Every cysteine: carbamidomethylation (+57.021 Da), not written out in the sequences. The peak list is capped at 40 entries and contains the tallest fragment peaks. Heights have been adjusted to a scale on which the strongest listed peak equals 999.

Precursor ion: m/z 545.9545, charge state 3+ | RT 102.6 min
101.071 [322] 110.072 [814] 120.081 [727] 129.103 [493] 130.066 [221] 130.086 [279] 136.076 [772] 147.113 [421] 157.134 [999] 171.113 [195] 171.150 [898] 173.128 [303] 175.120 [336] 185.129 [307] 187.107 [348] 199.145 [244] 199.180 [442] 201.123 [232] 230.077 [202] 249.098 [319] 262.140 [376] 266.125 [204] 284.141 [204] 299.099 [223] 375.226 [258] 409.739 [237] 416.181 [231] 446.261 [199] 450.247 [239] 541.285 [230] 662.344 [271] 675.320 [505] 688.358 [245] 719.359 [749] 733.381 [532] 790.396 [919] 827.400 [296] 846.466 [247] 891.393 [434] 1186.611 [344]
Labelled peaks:
y1 +K	147.113
y2 +D	262.140
y3 +L	375.226
y4 +A	446.261
y7 +GDT	719.359
y8 +A	790.396
y11 +PWI	1186.611
b2 +AL	185.129
b4 +QH	450.247
b6 +PW	733.381
b7 +I	846.466
y1-H2O	129.103
y1-NH3	130.086
a2	157.134
int QH	266.125
int PW	284.141
imm. Q	101.071
imm. H	110.072
Likeliest peptide: ALQHPWIAGDTALDK
Probability: 0.99
Molecular formula: C74H114N20O22; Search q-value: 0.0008; Cleavage: one end was not made by the enzyme; Stretches of unproven order: A1-L2, Q3-H4, P5-W6, G9-T11

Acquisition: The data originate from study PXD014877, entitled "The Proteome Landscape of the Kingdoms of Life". Proteolysis was carried out with trypsin. Fragmentation was carried out by HCD, with Q Exactive as the instrument.